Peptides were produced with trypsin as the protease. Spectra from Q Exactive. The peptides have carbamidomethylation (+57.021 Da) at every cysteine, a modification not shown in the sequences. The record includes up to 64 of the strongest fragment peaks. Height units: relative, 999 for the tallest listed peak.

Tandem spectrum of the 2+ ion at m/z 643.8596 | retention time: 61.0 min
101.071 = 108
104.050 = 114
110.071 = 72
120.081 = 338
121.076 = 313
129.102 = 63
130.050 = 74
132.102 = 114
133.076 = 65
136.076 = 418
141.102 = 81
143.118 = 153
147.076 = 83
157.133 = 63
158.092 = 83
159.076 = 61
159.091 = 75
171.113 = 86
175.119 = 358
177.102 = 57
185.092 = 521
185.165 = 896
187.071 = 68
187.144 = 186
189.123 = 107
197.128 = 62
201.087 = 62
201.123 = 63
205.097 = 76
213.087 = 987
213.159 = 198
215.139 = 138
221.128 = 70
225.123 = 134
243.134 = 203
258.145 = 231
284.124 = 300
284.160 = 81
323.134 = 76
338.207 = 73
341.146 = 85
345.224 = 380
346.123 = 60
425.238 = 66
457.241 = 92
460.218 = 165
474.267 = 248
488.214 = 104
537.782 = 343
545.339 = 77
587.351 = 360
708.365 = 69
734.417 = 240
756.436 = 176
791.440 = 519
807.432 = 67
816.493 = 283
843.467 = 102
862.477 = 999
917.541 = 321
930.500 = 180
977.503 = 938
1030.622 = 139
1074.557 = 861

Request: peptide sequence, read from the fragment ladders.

The precursor, m/z 643.8596 with charge state 2+, has neutral mass 1285.705 Da.

In the y series, reading runs from the C-terminus and begins at water plus a proton (19.018):
y1 175.119: +156.101 = R
y3 345.224: +170.105 = a gap that may be A + V, or G + L/I (this step gives no order)
y4 474.267: +129.043 = E
y5 587.351: +113.084 = L/I
y6 734.417: +147.066 = F
y7 791.440: +57.023 = G
y8 862.477: +71.037 = A
y9 977.503: +115.026 = D
y10 1074.557: +97.054 = P
From: last y ion; to: whole peptide (MH+); difference: 212.15 = a gap that may be L/I + V (this step gives no order)

The b ions, taken from the N-terminus, build up from a proton (1.007):
b2 213.159: +212.152 = a gap that may be L/I + V (this step gives no order)
b4 425.238: +212.079 = a gap that may be D + P (this step gives no order)

The steps fix <gap 212.152>PDAGFLE<gap 170.105>R, where a mass stands for residues that they leave open. L is written for L/I.

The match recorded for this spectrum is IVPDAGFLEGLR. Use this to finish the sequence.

212.152: IV, 212.152 by calculation
170.105: GL, 170.106 by calculation
Calculated mass 1285.703 Da; observed 1285.705 Da.

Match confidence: 0.99
Peak labels:
| m/z | ion |
|---|---|
| 175.119 | y1 |
| 345.224 | y3 |
| 474.267 | y4 |
| 587.351 | y5 |
| 734.417 | y6 |
| 791.440 | y7 |
| 862.477 | y8 |
| 977.503 | y9 |
| 1074.557 | y10 |
| 537.782 | y10 2+ |
| 213.159 | b2 |
| 425.238 | b4 |
| 158.092 | y1-NH3 |
| 457.241 | y4-NH3 |
| 185.165 | a2 |
| 143.118 | int. GL-CO |
| 159.076 | int. DA-CO |
| 171.113 | int. GL |
| 177.102 | int. GF-CO |
| 185.092 | int. PD-CO |
| 187.071 | int. DA |
| 197.128 | int. VP |
| 205.097 | int. GF |
| 213.087 | int. PD |
| 215.139 | int. LE-CO |
| 225.123 | int. LE-H2O |
| 243.134 | int. LE |
| 284.124 | int. PDA |
| 341.146 | int. PDAG |
| 488.214 | int. PDAGF |
| 120.081 | immonium F |